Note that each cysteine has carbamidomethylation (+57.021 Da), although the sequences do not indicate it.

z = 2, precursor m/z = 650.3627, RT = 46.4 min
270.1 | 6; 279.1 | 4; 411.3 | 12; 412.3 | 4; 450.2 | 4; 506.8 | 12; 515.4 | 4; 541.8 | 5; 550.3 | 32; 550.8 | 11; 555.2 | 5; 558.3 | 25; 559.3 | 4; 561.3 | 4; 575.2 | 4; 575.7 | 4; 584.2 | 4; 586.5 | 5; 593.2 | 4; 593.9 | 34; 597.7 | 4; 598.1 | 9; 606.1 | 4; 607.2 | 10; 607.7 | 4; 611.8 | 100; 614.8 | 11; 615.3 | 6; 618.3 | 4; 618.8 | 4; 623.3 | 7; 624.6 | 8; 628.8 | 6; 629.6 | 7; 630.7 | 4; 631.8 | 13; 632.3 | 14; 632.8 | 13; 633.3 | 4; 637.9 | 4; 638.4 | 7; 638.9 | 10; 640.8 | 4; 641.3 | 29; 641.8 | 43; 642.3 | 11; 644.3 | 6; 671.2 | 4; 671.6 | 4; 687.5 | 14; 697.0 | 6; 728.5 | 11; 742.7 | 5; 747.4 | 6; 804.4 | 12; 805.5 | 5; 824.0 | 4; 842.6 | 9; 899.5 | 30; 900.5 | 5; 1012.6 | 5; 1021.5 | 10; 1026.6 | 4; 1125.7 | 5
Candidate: ISSLGNGLFHVR, very high, 99%
Monoisotopic mass: 1298.7095 Da; Matched intensity: 34%; Bond coverage: 11 of 11; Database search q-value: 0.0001
Ion assignments: 411.3 y3 | 558.3 y4 | 671.6 y5 | 728.5 y6 | 842.6 y7 | 899.5 y8 | 1012.6 y9 | 506.8 y9++ | 550.3 y10++ | 593.9 y11++ | 1026.6 b10 | 1125.7 b11 | 555.2 b6-NH3 | 641.3 prec-H2O++ | 412.3 y3 13C | 559.3 y4 13C | 900.5 y8 13C

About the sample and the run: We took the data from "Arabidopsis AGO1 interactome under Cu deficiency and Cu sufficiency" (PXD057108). Sample: Arabidopsis thaliana. Sample conditions: strain: Col-0; material: seedlings; time: 12 days growth; extract: Strep-Tactin affinity purification of TST-AGO1 complexes. Digestion protease: trypsin. MS instrument: Orbitrap Fusion | fragmentation: CID. Fragment m/z values are accurate only to about 0.5.